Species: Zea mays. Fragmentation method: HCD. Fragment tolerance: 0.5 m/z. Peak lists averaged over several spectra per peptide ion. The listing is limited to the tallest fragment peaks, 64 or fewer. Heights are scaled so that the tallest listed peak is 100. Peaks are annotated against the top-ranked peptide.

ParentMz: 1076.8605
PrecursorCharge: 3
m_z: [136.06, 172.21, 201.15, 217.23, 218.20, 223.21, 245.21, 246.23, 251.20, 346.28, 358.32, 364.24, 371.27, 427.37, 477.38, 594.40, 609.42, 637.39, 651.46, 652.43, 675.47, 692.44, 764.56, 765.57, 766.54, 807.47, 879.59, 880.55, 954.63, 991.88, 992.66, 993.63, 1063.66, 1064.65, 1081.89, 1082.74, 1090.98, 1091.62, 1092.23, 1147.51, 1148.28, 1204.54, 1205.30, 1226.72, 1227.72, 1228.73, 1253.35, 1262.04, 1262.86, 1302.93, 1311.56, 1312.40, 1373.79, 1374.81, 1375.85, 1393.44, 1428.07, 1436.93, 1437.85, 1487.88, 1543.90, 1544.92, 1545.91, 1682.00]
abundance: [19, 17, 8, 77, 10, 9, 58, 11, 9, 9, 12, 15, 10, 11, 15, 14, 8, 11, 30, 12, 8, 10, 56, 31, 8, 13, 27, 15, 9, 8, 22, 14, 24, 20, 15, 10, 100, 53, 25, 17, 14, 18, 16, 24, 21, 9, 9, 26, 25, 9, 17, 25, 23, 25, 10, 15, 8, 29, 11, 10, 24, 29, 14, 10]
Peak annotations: [(594.40, "y(5)"), (651.46, "y(6) +G"), (764.56, "y(7) +L"), (879.59, "y(8) +D"), (992.66, "y(9) +L"), (1063.66, "y(10) +A"), (1226.72, "y(11) +Y"), (1373.79, "y(12) +F"), (1543.90, "y(14) +GL"), (991.88, "y(18)++"), (1090.98, "y(20)++ +PT"), (1147.51, "y(21)++ +L"), (1204.54, "y(22)++ +N"), (1262.04, "y(23)++ +D"), (1311.56, "y(24)++ +V"), (245.21, "b(2) +ML"), (358.32, "b(3) +I"), (223.21, "b(4)++ +S"), (1428.07, "y(26)-NH3++"), (427.37, "b(4)-H2O"), (217.23, "a(2)"), (136.06, "imm Y"), (652.43, "y(6) iso1"), (765.57, "y(7) iso1"), (880.55, "y(8) iso1"), (993.63, "y(9) iso1"), (1064.65, "y(10) iso1"), (1227.72, "y(11) iso1")]
Peptide: MLISYVDNLPTGDEHGLFYALDLGGTNFR (99%)
Elemental formula: C146H218N36O45S
Monoisotopic mass: 3227.5598 Da
Cleavages seen: 18 of 28
Order not shown by the fragments: M1-L2, P10-T11, G12-H15, G16-L17, G25-R29